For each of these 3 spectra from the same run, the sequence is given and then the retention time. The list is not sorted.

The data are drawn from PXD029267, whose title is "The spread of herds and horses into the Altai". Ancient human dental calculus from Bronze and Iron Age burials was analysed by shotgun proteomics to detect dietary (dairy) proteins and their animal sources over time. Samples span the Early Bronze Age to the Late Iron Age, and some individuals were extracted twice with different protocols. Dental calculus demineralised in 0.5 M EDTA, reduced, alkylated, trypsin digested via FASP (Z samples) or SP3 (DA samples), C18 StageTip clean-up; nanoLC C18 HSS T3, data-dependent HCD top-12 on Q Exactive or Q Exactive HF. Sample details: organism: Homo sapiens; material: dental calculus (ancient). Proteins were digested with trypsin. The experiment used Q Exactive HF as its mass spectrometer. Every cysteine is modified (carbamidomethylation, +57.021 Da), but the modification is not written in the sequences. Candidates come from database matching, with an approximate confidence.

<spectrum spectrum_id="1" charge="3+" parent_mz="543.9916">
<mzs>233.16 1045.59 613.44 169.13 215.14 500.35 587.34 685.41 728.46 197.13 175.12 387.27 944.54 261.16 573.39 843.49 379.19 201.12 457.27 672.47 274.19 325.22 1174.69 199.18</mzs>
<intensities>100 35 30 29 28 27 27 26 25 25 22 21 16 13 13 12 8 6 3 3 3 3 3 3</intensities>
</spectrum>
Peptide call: FLPVKTTDDLLLVR, very strong, 99%
Ions assigned: 233.16 = a2 | 1045.59 = y9 | 613.44 = y5 | 169.13 = int(PV-28) | 500.35 = y4 | 587.34 = y10^2 | 685.41 = y12^2 | 728.46 = y6 | 197.13 = int(PV) | 175.12 = y1 | 387.27 = y3 | 944.54 = y8 | 261.16 = b2 | 843.49 = y7 | 457.27 = y12^3 | 274.19 = y2 | 325.22 = int(PVK)
Eluted at 66.3 min

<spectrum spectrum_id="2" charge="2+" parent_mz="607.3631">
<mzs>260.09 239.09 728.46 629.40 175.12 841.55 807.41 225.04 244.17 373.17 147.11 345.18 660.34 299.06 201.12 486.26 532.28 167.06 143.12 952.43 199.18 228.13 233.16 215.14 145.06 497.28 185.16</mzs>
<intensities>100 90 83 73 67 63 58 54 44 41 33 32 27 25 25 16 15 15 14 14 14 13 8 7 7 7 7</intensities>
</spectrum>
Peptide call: SGDILVGKVTPK, very strong, 99%
Ions assigned: 260.09 = b3 | 728.46 = y7 | 629.40 = y6 | 841.55 = y8 | 244.17 = y2 | 373.17 = b4 | 147.11 = y1 | 345.18 = a4 | 201.12 = int(VT) | 486.26 = b5 | 145.06 = b2
Eluted at 38.7 min

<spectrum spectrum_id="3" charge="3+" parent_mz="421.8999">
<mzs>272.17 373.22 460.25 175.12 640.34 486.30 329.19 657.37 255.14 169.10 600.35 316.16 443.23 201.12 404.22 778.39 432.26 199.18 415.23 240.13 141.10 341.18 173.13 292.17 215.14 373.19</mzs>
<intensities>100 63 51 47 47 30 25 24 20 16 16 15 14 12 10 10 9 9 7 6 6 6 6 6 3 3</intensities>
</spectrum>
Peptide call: KYPAFGNLTPR, very strong, 99%
Ions assigned: 272.17 = y2 | 373.22 = y3 | 460.25 = b4 | 175.12 = y1 | 640.34 = y6-17 | 486.30 = y4 | 657.37 = y6 | 255.14 = y2-17 | 169.10 = int(PA) | 600.35 = y5 | 316.16 = int(PAF) | 443.23 = b4-17 | 778.39 = b7 | 432.26 = a4 | 141.10 = int(PA-28) | 292.17 = b2 | 215.14 = int(LT) | 373.19 = int(PAFG)
Eluted at 46.6 min